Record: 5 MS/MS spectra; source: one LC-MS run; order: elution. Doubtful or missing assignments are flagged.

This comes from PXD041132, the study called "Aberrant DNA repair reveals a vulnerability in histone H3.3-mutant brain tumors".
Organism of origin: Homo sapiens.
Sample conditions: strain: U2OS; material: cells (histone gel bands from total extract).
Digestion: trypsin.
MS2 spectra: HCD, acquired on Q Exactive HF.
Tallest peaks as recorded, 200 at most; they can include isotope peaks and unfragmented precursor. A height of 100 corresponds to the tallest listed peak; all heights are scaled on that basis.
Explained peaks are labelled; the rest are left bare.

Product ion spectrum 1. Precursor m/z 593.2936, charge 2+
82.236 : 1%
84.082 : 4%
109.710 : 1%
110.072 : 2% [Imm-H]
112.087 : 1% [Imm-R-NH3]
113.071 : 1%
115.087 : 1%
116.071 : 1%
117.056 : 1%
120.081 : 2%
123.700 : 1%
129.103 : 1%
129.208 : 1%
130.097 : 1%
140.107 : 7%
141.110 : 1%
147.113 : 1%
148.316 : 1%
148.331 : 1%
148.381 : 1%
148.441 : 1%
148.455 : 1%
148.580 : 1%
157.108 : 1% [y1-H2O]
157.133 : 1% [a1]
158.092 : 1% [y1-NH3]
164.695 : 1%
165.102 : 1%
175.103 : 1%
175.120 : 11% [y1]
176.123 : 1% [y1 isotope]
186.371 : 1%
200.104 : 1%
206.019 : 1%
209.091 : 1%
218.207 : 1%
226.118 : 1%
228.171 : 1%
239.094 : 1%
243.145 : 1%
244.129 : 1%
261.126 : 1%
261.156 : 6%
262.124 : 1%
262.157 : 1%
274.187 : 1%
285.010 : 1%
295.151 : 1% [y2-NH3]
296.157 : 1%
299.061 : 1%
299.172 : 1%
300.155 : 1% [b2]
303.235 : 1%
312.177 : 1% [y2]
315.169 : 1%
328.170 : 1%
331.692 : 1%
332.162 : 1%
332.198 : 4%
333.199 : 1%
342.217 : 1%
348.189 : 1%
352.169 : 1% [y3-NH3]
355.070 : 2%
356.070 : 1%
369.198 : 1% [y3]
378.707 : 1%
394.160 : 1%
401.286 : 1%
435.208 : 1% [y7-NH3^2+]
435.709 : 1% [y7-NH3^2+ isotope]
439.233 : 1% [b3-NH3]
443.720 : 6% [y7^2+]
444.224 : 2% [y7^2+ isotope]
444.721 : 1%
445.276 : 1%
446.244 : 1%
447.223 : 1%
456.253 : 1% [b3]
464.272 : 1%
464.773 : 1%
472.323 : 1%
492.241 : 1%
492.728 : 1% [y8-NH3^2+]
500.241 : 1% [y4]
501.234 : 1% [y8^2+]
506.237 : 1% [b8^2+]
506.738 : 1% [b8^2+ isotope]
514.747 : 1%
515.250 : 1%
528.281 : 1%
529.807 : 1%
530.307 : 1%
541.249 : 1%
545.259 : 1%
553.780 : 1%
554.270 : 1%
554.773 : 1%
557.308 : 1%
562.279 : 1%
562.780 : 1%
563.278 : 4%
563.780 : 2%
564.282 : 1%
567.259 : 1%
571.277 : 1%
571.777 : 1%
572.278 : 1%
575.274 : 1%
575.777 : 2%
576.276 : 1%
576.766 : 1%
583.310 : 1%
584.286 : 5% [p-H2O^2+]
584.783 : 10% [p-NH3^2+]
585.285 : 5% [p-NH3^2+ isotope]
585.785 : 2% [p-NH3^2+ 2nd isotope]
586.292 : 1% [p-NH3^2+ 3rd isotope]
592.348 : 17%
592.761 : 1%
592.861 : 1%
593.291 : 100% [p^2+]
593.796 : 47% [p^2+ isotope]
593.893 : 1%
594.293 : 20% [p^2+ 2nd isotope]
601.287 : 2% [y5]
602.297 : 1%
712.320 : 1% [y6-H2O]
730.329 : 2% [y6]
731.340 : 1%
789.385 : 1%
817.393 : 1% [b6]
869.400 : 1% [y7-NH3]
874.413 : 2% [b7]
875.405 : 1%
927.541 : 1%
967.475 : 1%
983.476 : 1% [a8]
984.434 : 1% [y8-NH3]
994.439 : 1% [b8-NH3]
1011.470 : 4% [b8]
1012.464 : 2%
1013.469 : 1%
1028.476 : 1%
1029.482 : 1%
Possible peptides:
1. K(+56.03)DRETMGHR (very likely, 90%)
Modified residues: propionylation on K1
Calculated monoisotopic mass: 1184.5720 Da
Precursor mass error: +0.5 ppm
Bonds covered: 8 of 8

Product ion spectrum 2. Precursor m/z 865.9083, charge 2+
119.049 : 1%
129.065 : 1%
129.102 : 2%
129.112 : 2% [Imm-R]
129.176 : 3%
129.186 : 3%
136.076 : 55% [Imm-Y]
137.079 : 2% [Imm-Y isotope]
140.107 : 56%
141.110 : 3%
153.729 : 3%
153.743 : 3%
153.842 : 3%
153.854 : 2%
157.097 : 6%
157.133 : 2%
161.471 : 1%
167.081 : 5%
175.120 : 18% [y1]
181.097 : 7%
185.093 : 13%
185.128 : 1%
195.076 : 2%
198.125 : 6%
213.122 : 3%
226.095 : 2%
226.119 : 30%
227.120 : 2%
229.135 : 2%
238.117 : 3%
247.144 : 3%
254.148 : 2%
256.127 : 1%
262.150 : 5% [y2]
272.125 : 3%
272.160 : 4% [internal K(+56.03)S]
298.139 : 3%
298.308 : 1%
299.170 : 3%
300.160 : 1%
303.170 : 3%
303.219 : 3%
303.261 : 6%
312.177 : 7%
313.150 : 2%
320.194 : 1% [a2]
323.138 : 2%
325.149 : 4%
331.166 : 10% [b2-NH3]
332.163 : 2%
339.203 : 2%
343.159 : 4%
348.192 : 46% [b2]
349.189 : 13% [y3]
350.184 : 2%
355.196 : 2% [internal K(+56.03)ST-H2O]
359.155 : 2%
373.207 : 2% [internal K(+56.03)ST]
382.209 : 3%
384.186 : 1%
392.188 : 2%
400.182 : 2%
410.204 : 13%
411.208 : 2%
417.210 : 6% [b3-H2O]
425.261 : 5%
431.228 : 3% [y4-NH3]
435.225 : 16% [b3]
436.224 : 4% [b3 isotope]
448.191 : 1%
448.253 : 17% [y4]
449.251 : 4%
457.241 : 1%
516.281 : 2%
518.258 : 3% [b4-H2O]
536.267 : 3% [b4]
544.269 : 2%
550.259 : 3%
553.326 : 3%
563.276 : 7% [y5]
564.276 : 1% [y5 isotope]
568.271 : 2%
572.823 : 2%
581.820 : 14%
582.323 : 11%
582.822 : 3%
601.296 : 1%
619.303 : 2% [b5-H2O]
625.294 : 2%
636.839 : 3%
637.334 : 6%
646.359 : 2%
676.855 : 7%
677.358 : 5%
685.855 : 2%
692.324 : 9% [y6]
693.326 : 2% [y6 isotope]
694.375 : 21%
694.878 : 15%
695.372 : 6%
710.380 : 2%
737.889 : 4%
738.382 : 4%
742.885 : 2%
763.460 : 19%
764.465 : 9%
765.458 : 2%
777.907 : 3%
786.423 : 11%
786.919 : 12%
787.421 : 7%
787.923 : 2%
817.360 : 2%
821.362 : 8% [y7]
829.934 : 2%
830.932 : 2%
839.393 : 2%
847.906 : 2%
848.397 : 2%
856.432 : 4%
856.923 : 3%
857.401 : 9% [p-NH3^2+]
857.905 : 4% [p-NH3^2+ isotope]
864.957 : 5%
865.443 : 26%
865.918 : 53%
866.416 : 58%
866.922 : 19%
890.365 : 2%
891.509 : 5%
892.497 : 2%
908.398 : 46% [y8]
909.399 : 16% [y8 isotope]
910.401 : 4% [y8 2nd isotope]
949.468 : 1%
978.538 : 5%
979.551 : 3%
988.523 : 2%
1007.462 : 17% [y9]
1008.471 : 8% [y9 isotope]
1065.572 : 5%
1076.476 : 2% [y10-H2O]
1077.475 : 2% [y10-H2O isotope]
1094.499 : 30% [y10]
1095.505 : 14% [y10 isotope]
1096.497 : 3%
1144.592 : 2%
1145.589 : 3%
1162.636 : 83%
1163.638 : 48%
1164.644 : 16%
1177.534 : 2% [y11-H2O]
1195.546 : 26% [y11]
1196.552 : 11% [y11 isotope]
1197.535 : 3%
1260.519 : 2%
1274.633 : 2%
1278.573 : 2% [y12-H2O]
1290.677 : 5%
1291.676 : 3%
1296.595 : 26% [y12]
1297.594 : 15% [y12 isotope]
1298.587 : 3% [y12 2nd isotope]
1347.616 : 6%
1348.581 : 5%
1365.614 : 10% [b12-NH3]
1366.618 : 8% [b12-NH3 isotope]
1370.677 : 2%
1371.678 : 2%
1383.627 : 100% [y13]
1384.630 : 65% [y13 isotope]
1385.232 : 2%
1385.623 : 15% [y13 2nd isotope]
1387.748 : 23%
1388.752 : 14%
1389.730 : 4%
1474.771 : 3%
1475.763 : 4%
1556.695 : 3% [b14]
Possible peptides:
1. YK(+56.03)STTSVSEEDVSSR (very likely, 90%)
Modified residues: propionylation on K2
Calculated monoisotopic mass: 1729.8006 Da
Precursor mass error: +0.8 ppm
Bonds covered: 13 of 14

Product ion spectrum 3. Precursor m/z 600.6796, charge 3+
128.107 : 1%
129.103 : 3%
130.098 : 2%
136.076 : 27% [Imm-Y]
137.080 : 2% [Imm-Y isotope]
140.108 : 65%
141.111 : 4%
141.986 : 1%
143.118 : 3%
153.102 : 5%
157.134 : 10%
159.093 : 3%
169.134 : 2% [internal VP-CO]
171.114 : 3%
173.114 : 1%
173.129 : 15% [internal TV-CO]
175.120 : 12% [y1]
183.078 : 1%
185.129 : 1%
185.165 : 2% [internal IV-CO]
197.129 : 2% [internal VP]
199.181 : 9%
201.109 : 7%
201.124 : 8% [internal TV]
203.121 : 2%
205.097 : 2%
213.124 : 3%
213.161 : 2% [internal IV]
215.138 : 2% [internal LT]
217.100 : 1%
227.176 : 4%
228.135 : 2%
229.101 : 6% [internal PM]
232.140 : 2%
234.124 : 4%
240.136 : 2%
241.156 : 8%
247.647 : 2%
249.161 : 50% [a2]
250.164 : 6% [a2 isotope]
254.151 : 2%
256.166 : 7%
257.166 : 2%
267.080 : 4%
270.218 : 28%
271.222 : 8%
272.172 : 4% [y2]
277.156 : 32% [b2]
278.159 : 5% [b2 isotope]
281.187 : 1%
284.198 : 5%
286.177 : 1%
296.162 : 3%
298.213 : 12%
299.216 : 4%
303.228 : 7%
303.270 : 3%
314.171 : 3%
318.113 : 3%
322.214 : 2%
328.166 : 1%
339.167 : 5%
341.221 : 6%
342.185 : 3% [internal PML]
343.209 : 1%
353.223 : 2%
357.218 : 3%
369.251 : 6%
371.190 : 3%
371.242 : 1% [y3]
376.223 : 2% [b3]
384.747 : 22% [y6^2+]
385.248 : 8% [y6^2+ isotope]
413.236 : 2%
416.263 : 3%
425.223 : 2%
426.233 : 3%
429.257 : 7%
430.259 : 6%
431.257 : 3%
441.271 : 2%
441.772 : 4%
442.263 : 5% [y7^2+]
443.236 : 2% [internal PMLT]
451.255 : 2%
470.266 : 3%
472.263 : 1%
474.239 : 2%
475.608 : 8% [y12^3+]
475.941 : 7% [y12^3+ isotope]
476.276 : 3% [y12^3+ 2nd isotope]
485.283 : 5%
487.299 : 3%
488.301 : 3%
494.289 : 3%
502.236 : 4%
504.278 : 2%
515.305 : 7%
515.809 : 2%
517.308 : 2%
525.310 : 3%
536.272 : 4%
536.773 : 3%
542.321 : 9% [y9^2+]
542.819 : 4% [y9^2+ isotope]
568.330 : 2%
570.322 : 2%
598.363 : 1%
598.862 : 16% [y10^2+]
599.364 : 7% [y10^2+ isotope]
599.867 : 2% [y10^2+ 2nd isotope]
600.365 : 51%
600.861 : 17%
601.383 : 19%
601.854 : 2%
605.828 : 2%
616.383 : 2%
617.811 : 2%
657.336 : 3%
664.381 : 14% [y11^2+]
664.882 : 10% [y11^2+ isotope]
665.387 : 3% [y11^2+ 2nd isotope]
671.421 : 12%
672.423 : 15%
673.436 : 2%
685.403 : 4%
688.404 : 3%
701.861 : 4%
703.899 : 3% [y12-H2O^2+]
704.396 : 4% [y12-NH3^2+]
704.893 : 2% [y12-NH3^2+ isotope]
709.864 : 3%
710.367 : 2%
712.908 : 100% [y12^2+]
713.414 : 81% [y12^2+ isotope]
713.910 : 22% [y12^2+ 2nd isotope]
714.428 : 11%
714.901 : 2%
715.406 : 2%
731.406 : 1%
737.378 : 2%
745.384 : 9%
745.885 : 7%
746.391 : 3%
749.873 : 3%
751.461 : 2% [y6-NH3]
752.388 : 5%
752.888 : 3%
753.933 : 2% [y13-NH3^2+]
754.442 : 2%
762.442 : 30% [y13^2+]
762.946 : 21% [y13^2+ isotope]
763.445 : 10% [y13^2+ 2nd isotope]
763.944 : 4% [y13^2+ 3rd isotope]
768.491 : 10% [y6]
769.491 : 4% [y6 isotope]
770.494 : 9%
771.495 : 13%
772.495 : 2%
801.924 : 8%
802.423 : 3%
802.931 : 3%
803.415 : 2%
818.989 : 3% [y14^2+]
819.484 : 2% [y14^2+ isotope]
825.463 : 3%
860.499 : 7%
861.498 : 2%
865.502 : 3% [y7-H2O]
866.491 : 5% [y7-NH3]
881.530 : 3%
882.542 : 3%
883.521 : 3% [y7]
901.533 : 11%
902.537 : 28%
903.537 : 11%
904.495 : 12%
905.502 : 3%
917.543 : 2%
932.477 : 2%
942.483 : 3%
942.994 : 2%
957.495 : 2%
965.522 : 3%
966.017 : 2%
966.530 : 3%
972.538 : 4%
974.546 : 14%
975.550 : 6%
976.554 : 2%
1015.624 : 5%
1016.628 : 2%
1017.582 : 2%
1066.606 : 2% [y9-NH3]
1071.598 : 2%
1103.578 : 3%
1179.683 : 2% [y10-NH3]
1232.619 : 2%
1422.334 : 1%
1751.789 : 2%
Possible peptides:
1. YIVPMLTVDGK(+56.03)RVPR (very likely, 85%)
Modified residues: propionylation on K11
Calculated monoisotopic mass: 1799.0128 Da
Precursor mass error: +2.3 ppm
Bonds covered: 11 of 14

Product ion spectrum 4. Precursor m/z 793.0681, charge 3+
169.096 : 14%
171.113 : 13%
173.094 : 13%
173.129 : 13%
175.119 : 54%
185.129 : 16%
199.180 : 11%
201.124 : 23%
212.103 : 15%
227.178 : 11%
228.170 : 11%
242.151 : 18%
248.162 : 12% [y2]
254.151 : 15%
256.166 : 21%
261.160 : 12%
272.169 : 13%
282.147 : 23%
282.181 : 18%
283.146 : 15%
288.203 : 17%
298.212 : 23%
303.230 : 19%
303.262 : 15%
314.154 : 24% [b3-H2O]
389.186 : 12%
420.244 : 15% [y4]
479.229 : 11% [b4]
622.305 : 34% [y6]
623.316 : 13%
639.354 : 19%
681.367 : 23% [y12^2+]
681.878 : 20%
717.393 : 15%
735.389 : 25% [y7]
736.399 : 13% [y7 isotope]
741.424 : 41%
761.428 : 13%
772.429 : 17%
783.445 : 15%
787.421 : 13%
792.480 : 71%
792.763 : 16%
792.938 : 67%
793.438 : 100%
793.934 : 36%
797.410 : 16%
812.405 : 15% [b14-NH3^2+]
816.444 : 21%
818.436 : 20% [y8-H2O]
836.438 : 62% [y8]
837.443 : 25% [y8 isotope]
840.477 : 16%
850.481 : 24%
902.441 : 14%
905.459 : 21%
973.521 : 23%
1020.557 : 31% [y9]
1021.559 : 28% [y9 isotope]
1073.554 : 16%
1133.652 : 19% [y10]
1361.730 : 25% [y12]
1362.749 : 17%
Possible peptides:
1. MSLFYAEATPMLK(+56.03)TLSDATTK via the M+2 peak (toss-up, 40%)

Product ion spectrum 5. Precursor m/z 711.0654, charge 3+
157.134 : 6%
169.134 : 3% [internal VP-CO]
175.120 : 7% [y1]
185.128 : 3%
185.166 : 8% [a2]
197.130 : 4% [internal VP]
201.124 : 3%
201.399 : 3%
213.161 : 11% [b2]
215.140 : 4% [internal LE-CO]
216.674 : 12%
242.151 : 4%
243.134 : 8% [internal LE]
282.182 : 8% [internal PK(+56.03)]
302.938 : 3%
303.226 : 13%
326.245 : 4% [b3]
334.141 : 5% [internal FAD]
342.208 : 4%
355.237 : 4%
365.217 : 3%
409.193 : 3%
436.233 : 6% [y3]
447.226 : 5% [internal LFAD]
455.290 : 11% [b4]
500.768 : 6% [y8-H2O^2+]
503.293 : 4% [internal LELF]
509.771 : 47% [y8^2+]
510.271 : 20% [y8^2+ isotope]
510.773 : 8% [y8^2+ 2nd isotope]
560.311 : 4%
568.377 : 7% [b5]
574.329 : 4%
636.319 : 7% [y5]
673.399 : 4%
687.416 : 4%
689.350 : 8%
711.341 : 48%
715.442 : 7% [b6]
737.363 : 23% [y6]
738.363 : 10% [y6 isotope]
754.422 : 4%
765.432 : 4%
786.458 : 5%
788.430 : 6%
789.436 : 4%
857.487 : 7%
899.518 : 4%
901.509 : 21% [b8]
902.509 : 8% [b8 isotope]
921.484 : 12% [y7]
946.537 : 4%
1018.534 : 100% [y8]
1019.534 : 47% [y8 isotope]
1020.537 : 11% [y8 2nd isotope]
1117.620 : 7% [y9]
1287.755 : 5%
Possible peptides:
1. IVLELFADIVPK(+56.03)TAENFR (very likely, 90%)
Modified residues: propionylation on K12
Calculated monoisotopic mass: 2130.1725 Da
Precursor mass error: +0.9 ppm
Bonds covered: 13 of 17